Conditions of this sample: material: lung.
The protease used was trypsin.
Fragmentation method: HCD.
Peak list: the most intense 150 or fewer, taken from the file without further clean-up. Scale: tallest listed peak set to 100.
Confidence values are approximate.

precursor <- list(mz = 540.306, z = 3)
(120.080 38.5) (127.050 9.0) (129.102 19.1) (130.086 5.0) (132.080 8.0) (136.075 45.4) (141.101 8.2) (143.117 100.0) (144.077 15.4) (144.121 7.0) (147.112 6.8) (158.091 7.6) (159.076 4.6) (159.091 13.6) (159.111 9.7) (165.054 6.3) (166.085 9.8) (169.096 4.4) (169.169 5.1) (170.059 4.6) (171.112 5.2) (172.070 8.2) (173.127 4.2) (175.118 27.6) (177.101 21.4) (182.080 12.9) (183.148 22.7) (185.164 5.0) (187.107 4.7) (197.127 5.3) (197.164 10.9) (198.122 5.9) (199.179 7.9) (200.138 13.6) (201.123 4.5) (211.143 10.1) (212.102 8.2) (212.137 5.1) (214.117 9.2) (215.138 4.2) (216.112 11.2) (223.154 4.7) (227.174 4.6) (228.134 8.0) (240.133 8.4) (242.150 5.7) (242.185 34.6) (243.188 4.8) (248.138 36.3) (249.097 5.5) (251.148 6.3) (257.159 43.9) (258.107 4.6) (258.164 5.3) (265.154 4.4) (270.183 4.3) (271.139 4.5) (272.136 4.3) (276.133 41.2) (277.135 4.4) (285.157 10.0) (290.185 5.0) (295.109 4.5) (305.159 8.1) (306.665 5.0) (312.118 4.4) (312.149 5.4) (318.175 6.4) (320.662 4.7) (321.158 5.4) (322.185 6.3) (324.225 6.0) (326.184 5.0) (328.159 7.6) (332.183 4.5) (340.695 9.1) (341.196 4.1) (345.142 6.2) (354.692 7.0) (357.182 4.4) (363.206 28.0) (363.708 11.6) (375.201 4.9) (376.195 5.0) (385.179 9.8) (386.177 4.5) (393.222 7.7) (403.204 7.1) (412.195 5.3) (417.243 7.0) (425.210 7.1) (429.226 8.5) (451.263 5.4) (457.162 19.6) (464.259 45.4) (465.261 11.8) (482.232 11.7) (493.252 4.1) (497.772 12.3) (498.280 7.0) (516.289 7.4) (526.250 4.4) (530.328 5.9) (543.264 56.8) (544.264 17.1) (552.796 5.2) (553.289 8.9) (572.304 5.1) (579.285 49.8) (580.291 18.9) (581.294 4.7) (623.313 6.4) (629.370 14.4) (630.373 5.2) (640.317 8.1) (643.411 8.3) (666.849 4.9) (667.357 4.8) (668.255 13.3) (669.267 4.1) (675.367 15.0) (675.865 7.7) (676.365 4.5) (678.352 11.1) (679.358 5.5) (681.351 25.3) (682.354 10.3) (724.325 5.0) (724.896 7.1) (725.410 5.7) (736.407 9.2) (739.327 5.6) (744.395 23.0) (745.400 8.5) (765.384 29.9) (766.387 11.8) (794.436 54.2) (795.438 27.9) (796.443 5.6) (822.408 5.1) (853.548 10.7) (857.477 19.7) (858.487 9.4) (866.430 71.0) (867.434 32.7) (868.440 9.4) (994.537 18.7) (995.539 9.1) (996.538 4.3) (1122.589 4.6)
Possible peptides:
* [Carbamidomethyl]-LVNLQHLDLLNNR: 90%
Calculated monoisotopic mass: 1617.8951 Da; Intensity explained: 22%; Bonds covered: 10 of 12; Measured neutral mass: 1617.896 Da
Labelled peaks: 143.117 -> a1, 144.121 -> a1 13C, 158.091 -> y1-17, 171.112 -> b1, 175.118 -> y1, 242.185 -> a2, 243.188 -> a2 13C, 270.183 -> b2, 272.136 -> y2-17, 386.177 -> y3-17, 403.204 -> y3, 493.252 -> int NLQH, 497.772 -> y8^2, 516.289 -> y4, 552.796 -> y9-18^2, 553.289 -> y9-17^2, 629.370 -> y5, 630.373 -> y5 13C, 666.849 -> y11-17^2, 675.367 -> y11^2, 675.865 -> y11^2 13C, 676.365 -> y11^2 13C2, 724.896 -> y12^2, 744.395 -> y6, 745.400 -> y6 13C, 857.477 -> y7, 858.487 -> y7 13C, 994.537 -> y8, 995.539 -> y8 13C, 996.538 -> y8 13C2, 1122.589 -> y9